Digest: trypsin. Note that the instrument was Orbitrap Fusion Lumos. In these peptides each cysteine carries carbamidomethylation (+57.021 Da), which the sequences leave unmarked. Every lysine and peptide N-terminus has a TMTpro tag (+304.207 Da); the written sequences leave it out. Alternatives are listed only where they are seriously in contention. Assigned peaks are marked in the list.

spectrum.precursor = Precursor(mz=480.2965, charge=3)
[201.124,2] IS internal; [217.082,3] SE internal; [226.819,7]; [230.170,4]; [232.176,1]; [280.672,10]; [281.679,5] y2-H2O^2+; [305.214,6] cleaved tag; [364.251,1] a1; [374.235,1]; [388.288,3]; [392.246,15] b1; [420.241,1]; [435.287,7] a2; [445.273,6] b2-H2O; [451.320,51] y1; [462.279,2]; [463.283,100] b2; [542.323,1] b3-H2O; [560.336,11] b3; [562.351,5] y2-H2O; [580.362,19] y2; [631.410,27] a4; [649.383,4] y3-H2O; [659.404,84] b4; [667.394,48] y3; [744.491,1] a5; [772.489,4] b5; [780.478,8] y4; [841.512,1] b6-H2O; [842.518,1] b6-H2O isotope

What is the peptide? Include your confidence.
1. SAPVISEK: 0.99